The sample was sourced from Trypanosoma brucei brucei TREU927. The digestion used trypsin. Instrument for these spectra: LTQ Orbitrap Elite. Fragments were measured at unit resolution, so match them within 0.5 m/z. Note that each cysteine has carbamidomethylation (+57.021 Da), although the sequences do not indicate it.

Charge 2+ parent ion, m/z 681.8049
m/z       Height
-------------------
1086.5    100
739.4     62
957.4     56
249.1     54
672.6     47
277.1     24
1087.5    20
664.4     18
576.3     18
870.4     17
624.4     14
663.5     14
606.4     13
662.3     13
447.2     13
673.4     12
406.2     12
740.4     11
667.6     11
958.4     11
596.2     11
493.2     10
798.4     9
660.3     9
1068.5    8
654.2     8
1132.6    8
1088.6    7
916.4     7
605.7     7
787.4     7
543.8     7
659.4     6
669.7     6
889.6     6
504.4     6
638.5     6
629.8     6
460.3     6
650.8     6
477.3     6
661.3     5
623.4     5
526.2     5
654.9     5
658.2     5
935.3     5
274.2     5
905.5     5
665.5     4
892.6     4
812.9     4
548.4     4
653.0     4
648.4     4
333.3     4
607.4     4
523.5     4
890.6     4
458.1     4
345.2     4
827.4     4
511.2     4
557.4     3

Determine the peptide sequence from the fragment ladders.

The precursor sits at m/z 681.8049 with charge 2+, so the neutral mass is 1361.595 Da.

Here is the y series, read from the C-terminus and starting from water plus a proton (19.018):
y2 333.3: +314.3 = a gap (could be K/Q + W, in either order)
y3 447.2: +113.9 = N
y4 576.3: +129.1 = E
y5 739.4: +163.1 = Y
y6 870.4: +131.0 = M
y7 957.4: +87.0 = S
y8 1086.5: +129.1 = E
Gap between the last y ion and the whole peptide (MH+): 276.1 = a gap (could be E + F, or E + M(+15.99), or L/I + Y, in either order)

We read the b series from the N-terminus, starting from a proton (1.007):
b2 277.1: +276.1 = a gap (could be E + F, or E + M(+15.99), or L/I + Y, in either order)
b3 406.2: +129.1 = E
b4 493.2: +87.0 = S
b5 624.4: +131.2 = M
b6 787.4: +163.0 = Y
b7 916.4: +129.0 = E
Interval from the last b ion to the full peptide (MH+ less H2O): 428.2 = residues left unassigned

Sequence with mass gaps: (276.1 Da)ESMYEN(314.3 Da).

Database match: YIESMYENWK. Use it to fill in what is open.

YI accounts for the 276.1 gap (calc. 276.147).
WK accounts for the 314.3 gap (calc. 314.174).
The peptide's calculated mass is 1361.596 Da.

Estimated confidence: secure, 99%
Fragment ions: a2 (249.1) | b2 (277.1) | y2 (333.3) | b3 (406.2) | y3 (447.2) | b4 (493.2) | y8++ (543.8) | y4 (576.3) | b5-H2O (606.4) | b5-H2O iso1 (607.4) | b5 (624.4) | parent-H2O++ (672.6) | y5 (739.4) | y5 iso1 (740.4) | b6 (787.4) | y6 (870.4) | b7 (916.4) | y7 (957.4) | y7 iso1 (958.4) | y8-H2O (1068.5) | y8 (1086.5) | y8 iso1 (1087.5)